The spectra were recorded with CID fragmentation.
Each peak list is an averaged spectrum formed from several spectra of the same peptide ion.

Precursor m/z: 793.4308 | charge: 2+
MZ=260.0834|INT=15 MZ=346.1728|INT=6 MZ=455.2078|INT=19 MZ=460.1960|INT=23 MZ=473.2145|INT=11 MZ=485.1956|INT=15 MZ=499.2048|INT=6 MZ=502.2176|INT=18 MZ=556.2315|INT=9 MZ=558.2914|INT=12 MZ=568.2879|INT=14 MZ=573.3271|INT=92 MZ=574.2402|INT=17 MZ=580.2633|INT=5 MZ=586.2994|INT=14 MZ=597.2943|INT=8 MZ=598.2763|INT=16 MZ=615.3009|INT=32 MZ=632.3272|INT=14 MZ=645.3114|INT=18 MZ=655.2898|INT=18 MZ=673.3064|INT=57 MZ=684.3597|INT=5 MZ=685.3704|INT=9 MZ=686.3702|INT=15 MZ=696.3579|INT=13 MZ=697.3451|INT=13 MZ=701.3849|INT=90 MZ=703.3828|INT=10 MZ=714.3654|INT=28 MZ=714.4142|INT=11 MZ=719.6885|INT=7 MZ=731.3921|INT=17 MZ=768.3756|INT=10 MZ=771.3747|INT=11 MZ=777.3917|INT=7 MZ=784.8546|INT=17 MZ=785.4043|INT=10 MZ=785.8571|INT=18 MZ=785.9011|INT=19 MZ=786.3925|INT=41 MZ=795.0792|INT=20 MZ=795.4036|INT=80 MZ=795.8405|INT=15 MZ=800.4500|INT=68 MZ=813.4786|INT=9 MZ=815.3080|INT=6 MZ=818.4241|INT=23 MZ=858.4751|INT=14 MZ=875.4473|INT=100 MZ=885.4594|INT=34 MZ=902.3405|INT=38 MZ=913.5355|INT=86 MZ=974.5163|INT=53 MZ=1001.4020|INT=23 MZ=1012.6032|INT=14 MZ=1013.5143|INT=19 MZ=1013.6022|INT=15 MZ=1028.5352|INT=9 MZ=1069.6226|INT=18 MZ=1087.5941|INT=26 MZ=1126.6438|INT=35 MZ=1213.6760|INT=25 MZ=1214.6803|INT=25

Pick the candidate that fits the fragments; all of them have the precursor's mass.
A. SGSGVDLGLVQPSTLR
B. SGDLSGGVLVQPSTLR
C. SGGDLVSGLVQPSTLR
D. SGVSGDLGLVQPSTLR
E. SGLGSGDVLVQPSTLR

Candidate B. Ion types: b and y; matched: 8 for A, 15 for B, 8 for C, 8 for D and 10 for E.

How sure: 0.99
Annotation: 573.3271 -> y5, 701.3849 -> y6, 913.5355 -> y8, 800.4500 -> y7, 673.3064 -> b8, 786.3925 -> b9, 1126.6438 -> y11, 885.4594 -> b10, 1214.6803 -> y12 isotope, 1213.6760 -> y12, 460.1960 -> b5, 1013.5143 -> b11, 1069.6226 -> y10, 645.3114 -> a8, 655.2898 -> b8-H2O, 574.2402 -> b7, 260.0834 -> b3, 1013.6022 -> y9 isotope, 1012.6032 -> y9, 768.3756 -> b9-H2O, 556.2315 -> b7-H2O, 499.2048 -> b6-H2O, 684.3597 -> y6-NH3